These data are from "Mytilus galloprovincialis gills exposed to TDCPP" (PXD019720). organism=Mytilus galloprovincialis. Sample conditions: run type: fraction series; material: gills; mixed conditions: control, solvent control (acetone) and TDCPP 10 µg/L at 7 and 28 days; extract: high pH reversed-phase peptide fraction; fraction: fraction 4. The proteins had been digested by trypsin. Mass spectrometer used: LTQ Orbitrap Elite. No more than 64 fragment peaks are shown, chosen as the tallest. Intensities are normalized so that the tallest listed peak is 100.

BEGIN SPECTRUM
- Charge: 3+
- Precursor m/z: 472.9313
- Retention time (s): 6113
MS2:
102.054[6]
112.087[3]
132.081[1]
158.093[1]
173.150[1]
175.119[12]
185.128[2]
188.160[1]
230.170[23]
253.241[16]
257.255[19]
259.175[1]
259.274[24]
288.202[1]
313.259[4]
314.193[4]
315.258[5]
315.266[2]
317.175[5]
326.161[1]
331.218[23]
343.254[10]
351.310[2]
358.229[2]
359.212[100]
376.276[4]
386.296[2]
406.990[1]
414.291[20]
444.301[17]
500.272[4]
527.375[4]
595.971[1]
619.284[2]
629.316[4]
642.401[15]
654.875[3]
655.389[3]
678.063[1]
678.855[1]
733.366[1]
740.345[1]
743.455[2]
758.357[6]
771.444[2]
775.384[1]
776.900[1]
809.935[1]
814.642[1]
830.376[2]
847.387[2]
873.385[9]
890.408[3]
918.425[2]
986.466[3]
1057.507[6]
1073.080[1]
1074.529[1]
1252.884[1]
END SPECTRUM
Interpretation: (tmt)-LAIDEEWRR, probability 99%
Molecular formula: C60[13C]4H102N17[15N]O18
Bonds covered: 7 of 8
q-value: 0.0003
Taxon: Mytilus galloprovincialis
Labelled peaks: 102.054 Imm-E, 112.087 Imm-R-NH3, 158.093 y1-NH3+, 175.119 y1+, 230.170 intact tag, 314.193 y2-NH3+, 315.258 a1+, 331.218 y2+, 343.254 b1+, 386.296 a2+, 414.291 b2+, 500.272 y3-NH3+, 527.375 b3+, 629.316 y4-NH3+, 642.401 b4+, 758.357 y5-NH3+, 771.444 b5+, 775.384 y5+, 873.385 y6-NH3+, 890.408 y6+, 986.466 y7-NH3+, 1057.507 y8-NH3+, 1074.529 y8+